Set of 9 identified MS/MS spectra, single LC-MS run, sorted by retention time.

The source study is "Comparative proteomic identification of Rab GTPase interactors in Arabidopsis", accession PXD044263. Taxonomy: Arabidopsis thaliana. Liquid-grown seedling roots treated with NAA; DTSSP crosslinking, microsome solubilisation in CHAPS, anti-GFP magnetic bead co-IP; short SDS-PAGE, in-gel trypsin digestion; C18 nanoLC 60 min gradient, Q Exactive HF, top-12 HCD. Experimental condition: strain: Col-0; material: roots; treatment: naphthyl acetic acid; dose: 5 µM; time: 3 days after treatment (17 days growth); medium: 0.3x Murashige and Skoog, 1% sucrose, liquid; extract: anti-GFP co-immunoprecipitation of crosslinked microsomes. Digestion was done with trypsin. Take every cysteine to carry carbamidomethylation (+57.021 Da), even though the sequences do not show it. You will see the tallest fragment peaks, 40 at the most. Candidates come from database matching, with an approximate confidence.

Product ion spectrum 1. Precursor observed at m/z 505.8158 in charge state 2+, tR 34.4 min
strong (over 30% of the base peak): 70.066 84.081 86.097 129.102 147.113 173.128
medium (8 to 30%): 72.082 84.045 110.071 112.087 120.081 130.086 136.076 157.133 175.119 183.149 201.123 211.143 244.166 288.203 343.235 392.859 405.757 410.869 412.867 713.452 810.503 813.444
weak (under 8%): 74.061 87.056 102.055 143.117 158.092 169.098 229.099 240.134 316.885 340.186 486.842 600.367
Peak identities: {"immonium P": 70.066, "immonium V": 72.082, "immonium E-H2O": 84.045, "immonium K-NH3": 84.081, "immonium L/I": 86.097, "immonium E": 102.055, "y1-H2O": 129.102, "y1-NH3": 130.086, "y1": 147.113, "a2": 173.128, "int(LP-CO)": 183.149, "b2": 201.123, "int(LP)": 211.143, "int(PLE)": 340.186, "y3": 343.235, "y7^2+": 405.757, "y5": 600.367, "y6": 713.452, "y7": 810.503}
Leading candidate: SLPLEKPVK
Confidence: firm, 99%

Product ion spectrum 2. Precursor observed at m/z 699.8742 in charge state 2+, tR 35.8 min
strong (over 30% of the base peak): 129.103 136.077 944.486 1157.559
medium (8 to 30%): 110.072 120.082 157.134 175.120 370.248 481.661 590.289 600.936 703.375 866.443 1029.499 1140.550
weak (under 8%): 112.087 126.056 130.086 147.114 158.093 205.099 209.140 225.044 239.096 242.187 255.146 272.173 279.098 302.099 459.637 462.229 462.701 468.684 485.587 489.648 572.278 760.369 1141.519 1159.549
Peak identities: {"immonium R-NH3": 112.087, "immonium Y": 136.077, "y1-NH3": 158.093, "y1": 175.120, "b2": 242.187, "b3": 370.248, "y4": 462.229, "y5-H2O": 572.278, "y5": 590.289, "y6": 703.375, "y7": 866.443, "y8": 1029.499, "y9-NH3": 1140.550, "y9": 1157.559}
Leading candidate: IKQYYLQGTER
Confidence: firm, 99%

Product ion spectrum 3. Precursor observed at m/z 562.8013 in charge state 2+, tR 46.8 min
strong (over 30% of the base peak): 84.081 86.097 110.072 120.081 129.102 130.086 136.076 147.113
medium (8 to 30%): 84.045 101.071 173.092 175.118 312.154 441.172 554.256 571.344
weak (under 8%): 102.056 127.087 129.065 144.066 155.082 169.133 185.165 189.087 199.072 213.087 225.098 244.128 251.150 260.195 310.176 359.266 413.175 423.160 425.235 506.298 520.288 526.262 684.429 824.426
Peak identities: {"immonium K-NH3": 84.081, "immonium L/I": 86.097, "immonium H": 110.072, "y1-H2O": 129.102, "y1-NH3": 130.086, "y1": 147.113, "a2": 189.087, "b2-H2O": 199.072, "int(PD)": 213.087, "int(SH)": 225.098, "int(HI)": 251.150, "y2": 260.195, "int(PDV)": 312.154, "y3": 359.266, "a4": 413.175, "b4-H2O": 423.160, "b4": 441.172, "a5": 526.262, "b5": 554.256, "y5": 571.344, "y6": 684.429}
Leading candidate: DTSHIPDVLK
Confidence: firm, 99%

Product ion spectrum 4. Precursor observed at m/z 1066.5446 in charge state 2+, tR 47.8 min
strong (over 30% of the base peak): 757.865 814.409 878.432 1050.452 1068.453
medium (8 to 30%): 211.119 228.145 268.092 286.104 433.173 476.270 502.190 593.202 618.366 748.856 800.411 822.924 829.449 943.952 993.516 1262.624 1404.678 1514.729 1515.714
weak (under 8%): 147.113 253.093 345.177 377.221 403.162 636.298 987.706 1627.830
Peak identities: {"y1": 147.113, "b2-NH3": 211.119, "b2": 228.145, "int(HD)": 253.093, "y3": 377.221, "y5": 618.366, "b14-H2O^2+": 748.856, "b14^2+": 757.865, "b15^2+": 814.409, "y15^2+": 822.924, "b7": 829.449, "b16^2+": 878.432, "b17^2+": 943.952, "b12": 1262.624, "b14": 1514.729, "b15": 1627.830}
Leading candidate: ARPYLVESTTGSHDLQMVK
Confidence: firm, 99%

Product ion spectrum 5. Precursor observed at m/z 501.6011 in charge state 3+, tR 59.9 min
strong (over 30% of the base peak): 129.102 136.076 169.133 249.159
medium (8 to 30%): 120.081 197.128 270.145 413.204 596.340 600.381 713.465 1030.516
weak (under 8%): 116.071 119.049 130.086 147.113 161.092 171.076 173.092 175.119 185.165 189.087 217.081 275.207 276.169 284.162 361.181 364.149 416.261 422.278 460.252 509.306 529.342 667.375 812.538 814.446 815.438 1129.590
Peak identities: {"immonium F": 120.081, "y1-H2O": 129.102, "y1-NH3": 130.086, "immonium Y": 136.076, "y1": 147.113, "int(PV-CO)": 169.133, "int(PV)": 197.128, "int(SE)": 217.081, "a2": 249.159, "y2": 275.207, "int(FK)": 276.169, "int(PVS)": 284.162, "int(SEF)": 364.149, "int(PVSE)": 413.204, "y3": 422.278, "y4": 509.306, "y5": 596.340, "y6": 667.375, "y7": 814.446, "y9": 1030.516, "y10": 1129.590}
Leading candidate: YIPVSEFASSFKK
Confidence: firm, 99%
Another precursor seems to contribute: STVIALLQR [z=2] - y1 175.119, b2 189.087, y3 416.261, y4 529.342, y5 600.381, y6 713.465, y7 812.538

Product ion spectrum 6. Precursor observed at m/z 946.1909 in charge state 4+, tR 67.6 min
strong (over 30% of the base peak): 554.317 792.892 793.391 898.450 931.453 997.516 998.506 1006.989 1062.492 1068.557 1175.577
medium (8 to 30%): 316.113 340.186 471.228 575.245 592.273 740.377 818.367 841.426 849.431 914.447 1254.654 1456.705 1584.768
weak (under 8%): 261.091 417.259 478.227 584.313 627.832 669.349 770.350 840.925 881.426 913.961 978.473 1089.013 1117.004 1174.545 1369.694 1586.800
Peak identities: {"int(ME)": 261.091, "int(GEE)": 316.113, "int(PEI)": 340.186, "y3": 417.259, "int(PEIM)": 471.228, "b4": 478.227, "y4": 554.317, "b5-NH3": 575.245, "y11^2+": 584.313, "b5": 592.273, "y12^2+": 627.832, "y5": 669.349, "y6": 740.377, "y16^2+": 792.892, "y16^2+ isotope": 793.391, "b7": 818.367, "y17-NH3^2+": 840.925, "y7": 841.426, "y17^2+": 849.431, "y8-NH3": 881.426, "y8": 898.450, "y18^2+": 913.961, "b8": 931.453, "y19^2+": 978.473, "y9": 997.516, "y20^2+": 1006.989, "b9": 1062.492, "y10": 1068.557, "b10": 1175.577, "y12": 1254.654, "y13": 1369.694, "y14": 1456.705, "y16": 1584.768}
Leading candidate: DKYANPEIMIMENGYGEELGASDSVAVGTADHNRK
Confidence: firm, 99%

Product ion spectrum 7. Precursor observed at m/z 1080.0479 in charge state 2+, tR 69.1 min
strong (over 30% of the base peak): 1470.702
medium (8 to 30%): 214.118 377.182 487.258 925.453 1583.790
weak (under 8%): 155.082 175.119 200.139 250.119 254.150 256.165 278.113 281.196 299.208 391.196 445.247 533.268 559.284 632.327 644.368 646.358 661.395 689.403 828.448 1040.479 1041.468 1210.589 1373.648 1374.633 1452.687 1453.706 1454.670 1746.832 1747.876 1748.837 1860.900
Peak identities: {"int(GP)": 155.082, "y1": 175.119, "b2": 200.139, "int(VN)": 214.118, "int(NY-CO)": 250.119, "int(NY)": 278.113, "b3-H2O": 281.196, "b3": 299.208, "int(VNY)": 377.182, "int(NYL)": 391.196, "y5": 487.258, "b5-NH3": 559.284, "b6": 689.403, "y8": 925.453, "y9": 1040.479, "y11": 1210.589, "y12": 1373.648, "y13-H2O": 1452.687, "y13": 1470.702, "y14": 1583.790, "y15": 1746.832, "y16": 1860.900}
Leading candidate: AKVNYLPYGIDYFQGPTGR
Confidence: firm, 99%

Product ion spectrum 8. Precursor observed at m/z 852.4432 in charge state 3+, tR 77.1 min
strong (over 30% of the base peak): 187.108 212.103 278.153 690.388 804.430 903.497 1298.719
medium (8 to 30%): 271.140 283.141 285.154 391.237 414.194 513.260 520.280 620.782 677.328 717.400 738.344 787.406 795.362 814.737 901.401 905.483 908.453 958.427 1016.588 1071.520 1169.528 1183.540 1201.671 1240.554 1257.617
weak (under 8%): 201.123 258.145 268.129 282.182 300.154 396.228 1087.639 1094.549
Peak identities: {"b2": 187.108, "int(SI)": 201.123, "int(PN)": 212.103, "int(SIG)": 258.145, "int(VNG)": 271.140, "y2": 278.153, "b3-H2O": 282.182, "int(PNA)": 283.141, "int(NGL)": 285.154, "int(GLE)": 300.154, "y3": 391.237, "y4": 520.280, "y6": 690.388, "y7-NH3": 787.406, "y7": 804.430, "y8": 903.497, "y9": 1016.588, "b11": 1094.549, "y11": 1201.671, "b12": 1257.617, "y12": 1298.719}
Leading candidate: VSIGPSTVHTDYPNAIVNGLEIMK
Confidence: firm, 99%

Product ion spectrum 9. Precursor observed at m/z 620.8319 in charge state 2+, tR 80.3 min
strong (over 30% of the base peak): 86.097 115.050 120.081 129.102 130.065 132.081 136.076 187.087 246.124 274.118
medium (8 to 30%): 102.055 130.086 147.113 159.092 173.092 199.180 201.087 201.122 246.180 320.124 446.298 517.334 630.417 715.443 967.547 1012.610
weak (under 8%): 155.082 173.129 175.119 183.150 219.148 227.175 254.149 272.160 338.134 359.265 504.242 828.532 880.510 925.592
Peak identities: {"immonium L/I": 86.097, "y1-H2O": 129.102, "y1-NH3": 130.086, "immonium Y": 136.076, "y1": 147.113, "immonium W": 159.092, "int(SL-CO)": 173.129, "int(SL)": 201.122, "a2": 246.124, "y2": 246.180, "int(LAS-H2O)": 254.149, "int(LAS)": 272.160, "b2": 274.118, "int(SSY-H2O)": 320.124, "int(SSY)": 338.134, "y3": 359.265, "y4": 446.298, "y5": 517.334, "y6": 630.417, "y8": 880.510, "y9": 967.547}
Leading candidate: SWSSYLASLVK
Confidence: firm, 99%